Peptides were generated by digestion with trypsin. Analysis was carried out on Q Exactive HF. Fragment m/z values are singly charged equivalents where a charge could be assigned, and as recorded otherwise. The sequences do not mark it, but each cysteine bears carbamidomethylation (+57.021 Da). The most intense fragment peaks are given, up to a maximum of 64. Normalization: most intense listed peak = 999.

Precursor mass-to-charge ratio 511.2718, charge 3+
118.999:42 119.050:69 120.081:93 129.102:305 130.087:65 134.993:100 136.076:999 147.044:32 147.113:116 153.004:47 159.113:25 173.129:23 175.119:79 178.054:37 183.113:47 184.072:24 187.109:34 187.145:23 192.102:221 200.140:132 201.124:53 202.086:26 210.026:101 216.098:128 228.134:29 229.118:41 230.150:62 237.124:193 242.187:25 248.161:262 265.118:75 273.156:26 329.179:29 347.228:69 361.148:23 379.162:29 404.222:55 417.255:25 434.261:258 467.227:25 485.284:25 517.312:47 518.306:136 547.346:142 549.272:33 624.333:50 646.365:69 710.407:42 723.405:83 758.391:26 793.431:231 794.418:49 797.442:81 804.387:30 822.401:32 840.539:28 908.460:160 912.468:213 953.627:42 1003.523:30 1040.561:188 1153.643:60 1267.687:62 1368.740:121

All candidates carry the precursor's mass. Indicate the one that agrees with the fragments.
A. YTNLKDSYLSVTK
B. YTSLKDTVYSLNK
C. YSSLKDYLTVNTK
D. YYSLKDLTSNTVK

A
Tally of matched b and y ions: 15 for A, 7 for B, 3 for C and 3 for D.

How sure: 0.99
Matched peaks: {"129.102": "y1-H2O", "130.087": "y1-NH3", "136.076": "immonium Y", "147.113": "y1", "159.113": "SV-CO internal", "173.129": "LS-CO internal", "183.113": "LS-H2O internal", "187.109": "SV internal", "200.140": "NL-CO internal", "201.124": "LS internal", "216.098": "TN internal", "228.134": "NL internal", "230.150": "y2-H2O", "237.124": "a2", "242.187": "LK internal", "248.161": "y2", "265.118": "b2", "329.179": "TNL internal", "347.228": "y3", "361.148": "b3-H2O", "379.162": "b3", "434.261": "y4", "547.346": "y5", "710.407": "y6", "797.442": "y7", "804.387": "b7-H2O", "822.401": "b7", "912.468": "y8", "1040.561": "y9", "1153.643": "y10", "1267.687": "y11", "1368.740": "y12"}